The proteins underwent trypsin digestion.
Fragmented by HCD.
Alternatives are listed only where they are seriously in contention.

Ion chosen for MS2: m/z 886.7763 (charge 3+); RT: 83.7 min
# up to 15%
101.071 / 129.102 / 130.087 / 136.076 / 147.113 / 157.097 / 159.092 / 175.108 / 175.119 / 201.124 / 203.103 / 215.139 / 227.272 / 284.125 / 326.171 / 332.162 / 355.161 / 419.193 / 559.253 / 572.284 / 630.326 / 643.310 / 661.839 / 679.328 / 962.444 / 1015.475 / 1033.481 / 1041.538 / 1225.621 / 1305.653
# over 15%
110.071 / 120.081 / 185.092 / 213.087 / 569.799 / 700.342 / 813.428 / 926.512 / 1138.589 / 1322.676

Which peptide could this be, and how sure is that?
TTFSLEPDAAFGVPSPDLIQYFSR (near certain)

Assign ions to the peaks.
175.119 is y1, 572.284 is y4, 700.342 is y5, 813.428 is y6, 926.512 is y7, 1041.538 is y8, 1138.589 is y9, 569.799 is y9(2+), 1225.621 is y10, 1322.676 is y11, 661.839 is y11(2+), 203.103 is b2, 679.328 is b6, 962.444 is b9, 1033.481 is b10, 1305.653 is y11-NH3, 185.092 is b2-H2O, 332.162 is b3-H2O, 419.193 is b4-H2O, 1015.475 is b10-H2O, 175.108 is a2, 129.102 is int. GV-CO, 157.097 is int. GV, 201.124 is int. SL, 213.087 is int. PD, 284.125 is int. PDA, 326.171 is int. PDL, 355.161 is int. PDAA, 559.253 is int. PDAAFG, 101.071 is imm. Q, 120.081 is imm. F, 136.076 is imm. Y

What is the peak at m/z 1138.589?
The peak at m/z 1138.589 belongs to y9, i.e. the last 9 residues (PDLIQYFSR), charge 1+.

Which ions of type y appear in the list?
y1, y4, y5, y6, y7, y8, y9, y10 and y11.